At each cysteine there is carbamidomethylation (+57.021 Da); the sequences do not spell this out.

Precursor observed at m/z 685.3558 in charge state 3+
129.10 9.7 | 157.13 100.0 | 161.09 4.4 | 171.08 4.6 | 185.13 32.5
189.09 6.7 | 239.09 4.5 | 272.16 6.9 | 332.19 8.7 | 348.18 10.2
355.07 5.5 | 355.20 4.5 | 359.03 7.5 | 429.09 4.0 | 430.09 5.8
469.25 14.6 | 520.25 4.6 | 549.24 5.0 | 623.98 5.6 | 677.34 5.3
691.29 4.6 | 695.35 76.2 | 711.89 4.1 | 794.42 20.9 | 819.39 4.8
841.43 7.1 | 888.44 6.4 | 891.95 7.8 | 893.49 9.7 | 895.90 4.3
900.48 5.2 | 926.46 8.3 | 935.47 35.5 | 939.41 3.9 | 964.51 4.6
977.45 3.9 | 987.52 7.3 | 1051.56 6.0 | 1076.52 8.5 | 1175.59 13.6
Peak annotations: 332.19 = y3 +GQK, 469.25 = y4 +H, 695.35 = y6 +PE, 348.18 = y6++, 794.42 = y7 +V, 893.49 = y8 +V, 964.51 = y9 +A, 1051.56 = y10 +S, 711.89 = y13++ +KDK, 841.43 = y16++ +SGD, 891.95 = y17++ +T, 935.47 = y18++ +S, 623.98 = y18+++, 185.13 = b2 +AI, 272.16 = b3 +S, 129.10 = y1-H2O, 677.34 = y6-H2O, 926.46 = y18-H2O++, 355.20 = b4-H2O, 157.13 = a2, 161.09 = ST-CO internal, 171.08 = ST-H2O internal, 189.09 = ST internal, 549.24 = PEHGQ internal
Top hit: AISTSGDKDKSAVVPEHGQK (prob. 99%)
Modifications: none | Monoisotopic mass: 2053.0440 Da | Matched intensity: 81% | Cleavages seen: 11 of 19 | Protein: Testis-expressed protein 44 (TEX44, Q53QW1) | Position in protein: 61-80 | Taxon: Homo sapiens | Neutral mass: 2053.046 Da | Order not fixed by the main ion series: A1-I2, S5-D7, K8-K10, P15-E16, G18-K20

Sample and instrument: The sample analysed here came from Homo sapiens. Sample details: material: ejaculated spermatozoa. Digestion: trypsin. Fragmentation = HCD.